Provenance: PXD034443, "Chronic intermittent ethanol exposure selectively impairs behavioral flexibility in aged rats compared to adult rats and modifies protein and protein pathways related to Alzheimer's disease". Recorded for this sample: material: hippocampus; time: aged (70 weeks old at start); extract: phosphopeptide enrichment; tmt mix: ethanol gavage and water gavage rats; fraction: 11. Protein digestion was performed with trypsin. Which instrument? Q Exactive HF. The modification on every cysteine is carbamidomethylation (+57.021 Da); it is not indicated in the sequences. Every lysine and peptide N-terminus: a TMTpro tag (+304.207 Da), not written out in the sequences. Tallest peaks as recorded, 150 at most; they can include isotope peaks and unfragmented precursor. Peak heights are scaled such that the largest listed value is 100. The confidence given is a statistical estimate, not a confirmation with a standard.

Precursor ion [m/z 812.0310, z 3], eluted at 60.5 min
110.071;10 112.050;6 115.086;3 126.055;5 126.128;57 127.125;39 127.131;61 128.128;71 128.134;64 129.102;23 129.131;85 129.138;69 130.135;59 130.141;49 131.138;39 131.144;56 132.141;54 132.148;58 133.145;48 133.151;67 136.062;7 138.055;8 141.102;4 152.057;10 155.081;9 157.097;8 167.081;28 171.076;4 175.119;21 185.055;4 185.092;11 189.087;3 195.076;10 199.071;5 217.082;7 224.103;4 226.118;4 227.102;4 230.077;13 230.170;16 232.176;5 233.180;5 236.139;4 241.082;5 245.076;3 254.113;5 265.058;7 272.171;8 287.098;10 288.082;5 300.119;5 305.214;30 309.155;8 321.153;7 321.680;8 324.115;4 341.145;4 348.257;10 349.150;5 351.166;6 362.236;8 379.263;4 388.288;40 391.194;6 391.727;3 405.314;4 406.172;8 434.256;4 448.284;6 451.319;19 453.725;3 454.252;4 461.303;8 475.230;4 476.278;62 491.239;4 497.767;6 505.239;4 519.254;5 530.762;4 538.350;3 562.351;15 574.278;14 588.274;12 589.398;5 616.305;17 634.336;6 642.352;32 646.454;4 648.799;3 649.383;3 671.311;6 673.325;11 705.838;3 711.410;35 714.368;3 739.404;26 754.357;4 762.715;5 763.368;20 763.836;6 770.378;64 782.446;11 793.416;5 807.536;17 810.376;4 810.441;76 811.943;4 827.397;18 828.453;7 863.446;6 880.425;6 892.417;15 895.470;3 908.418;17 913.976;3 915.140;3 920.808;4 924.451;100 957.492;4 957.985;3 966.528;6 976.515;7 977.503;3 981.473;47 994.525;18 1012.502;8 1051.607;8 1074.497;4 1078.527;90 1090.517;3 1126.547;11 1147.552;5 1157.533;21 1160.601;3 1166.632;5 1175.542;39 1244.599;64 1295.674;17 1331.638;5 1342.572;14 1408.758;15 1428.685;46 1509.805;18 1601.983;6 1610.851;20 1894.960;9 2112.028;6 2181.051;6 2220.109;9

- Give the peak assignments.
  126.13 reporter ion, 127.13 reporter ion, 127.13 reporter ion, 128.13 reporter ion, 128.13 reporter ion, 129.13 reporter ion, 129.14 reporter ion, 130.14 reporter ion, 130.14 reporter ion, 131.14 reporter ion, 131.14 reporter ion, 132.14 reporter ion, 132.15 reporter ion, 133.15 reporter ion, 133.15 reporter ion, 155.08 int. PG, 157.10 int. PS-28, 167.08 int. PS-18, 175.12 y(1), 185.09 int. PS, 189.09 int. SE-28, 199.07 int. SE-18, 217.08 int. SE, 226.12 int. PGA, 265.06 int. PS[Phospho], 305.21 cleaved tag, 309.16 int. PGPG, 362.24 b(1), 391.19 y(3), 448.28 a(2), 453.73 y(10)-18^2, 476.28 b(2), 491.24 y(11)^2, 519.25 y(5), 530.76 y(12)-18^2, 574.28 y(13)-98^2, 616.31 y(6), 642.35 b(4)-98, 673.33 y(7), 739.40 b(5)-98, 763.84 y(16)^2, 770.38 y(8), 810.38 y(9)-17, 827.40 y(9), 880.43 a(6), 908.42 b(6), 924.45 y(10), 981.47 y(11), 994.53 b(8)-98, 1074.50 b(8)-18, 1078.53 y(12), 1147.55 y(13)-98, 1244.60 y(14)-98, 1331.64 y(15)-98, 1342.57 y(14), 1428.69 y(16)-98

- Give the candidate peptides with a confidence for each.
  GNPS[Phospho]PAPSPS[Phospho]PGPGPGPGASER, probability 0.99

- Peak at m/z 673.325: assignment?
  The m/z 673.325 peak is y(7), meaning the last 7 residues (GPGASER), charge 1+.

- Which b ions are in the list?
  b1, b2 and b6.

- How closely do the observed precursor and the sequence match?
  +1.0 ppm, based on a calculated m/z of 812.0302.

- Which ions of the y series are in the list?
  y1, y3, y5, y6, y7, y8, y9, y10, y11, y12, y14 and y16.